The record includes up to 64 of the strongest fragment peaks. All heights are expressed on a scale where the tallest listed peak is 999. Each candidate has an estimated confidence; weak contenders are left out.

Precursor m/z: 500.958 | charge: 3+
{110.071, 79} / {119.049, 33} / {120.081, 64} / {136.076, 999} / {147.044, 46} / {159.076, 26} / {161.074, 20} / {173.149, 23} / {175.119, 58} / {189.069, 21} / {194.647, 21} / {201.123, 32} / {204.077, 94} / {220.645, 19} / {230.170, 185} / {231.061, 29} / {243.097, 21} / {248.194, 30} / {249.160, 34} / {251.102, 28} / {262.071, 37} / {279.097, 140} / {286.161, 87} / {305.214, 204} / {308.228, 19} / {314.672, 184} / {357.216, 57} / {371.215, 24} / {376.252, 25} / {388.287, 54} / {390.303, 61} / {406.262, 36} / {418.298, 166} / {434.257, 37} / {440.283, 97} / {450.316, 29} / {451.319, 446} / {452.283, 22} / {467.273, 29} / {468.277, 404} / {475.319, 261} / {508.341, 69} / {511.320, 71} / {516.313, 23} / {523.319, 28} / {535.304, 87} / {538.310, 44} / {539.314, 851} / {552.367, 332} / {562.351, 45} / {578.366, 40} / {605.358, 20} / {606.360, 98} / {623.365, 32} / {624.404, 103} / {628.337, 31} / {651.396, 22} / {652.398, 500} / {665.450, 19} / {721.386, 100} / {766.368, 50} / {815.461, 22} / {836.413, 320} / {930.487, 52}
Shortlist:
1. (+304.21)-LGMDDLTK(+304.21) (prob. 99%)
Modified residues: a TMTpro tag on the N-terminus and a TMTpro tag on K8
Formula: C53[13C]14H115N11[15N]4O20S
Precursor neutral mass: 1499.852 Da
Residues the ladder does not order: none
What each peak is:
tag ion 305.214
a1 390.303
b1 418.298
y1 451.319
b2 475.319
y2 552.367
a3 578.366
b3 606.360
y3 665.450
b4 721.386
b5 836.413

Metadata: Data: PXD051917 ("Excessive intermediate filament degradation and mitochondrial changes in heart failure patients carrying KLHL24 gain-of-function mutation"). Biological source: Homo sapiens. Enzymatic digestion was performed using trypsin. Instrument = Orbitrap Exploris 480; fragmentation = HCD.